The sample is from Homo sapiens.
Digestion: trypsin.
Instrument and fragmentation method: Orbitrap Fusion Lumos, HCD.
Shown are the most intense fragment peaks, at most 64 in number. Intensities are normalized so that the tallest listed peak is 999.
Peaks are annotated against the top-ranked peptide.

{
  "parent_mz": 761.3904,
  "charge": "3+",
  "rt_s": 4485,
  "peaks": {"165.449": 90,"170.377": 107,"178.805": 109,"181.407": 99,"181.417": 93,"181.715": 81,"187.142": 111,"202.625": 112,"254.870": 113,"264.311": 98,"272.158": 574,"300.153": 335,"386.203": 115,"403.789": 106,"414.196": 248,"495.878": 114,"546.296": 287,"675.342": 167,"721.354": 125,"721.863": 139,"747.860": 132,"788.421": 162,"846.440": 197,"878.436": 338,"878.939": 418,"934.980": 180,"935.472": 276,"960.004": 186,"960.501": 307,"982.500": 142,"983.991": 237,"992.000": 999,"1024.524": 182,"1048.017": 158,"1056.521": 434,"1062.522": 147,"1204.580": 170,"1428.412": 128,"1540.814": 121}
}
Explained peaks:
ion	m/z
y5	546.296
y6 +E	675.342
y7 +L	788.421
y12 2+	721.354
y15 2+ +SNL	878.436
y16 2+ +L	934.980
y17 2+ +N	992.000
y18 2+ +E	1056.521
b2 +(+57.02)-IE	300.153
b3 +N	414.196
b12 2+	747.860
y15-CH4SO 2+	846.440
y17-CH4SO 2+	960.004
y18-CH4SO 2+	1024.524
y18-NH3 2+	1048.017
a2	272.158
a3	386.203
y15 2+ isotope	878.939
y17-CH4SO 2+ isotope	960.501
Proposed peptide: (+57.02)-IENLSNLHQLQM(+15.99)LELGSNR
Probability: 75%
Other candidates: none in contention
Neutral mass: 2281.149 Da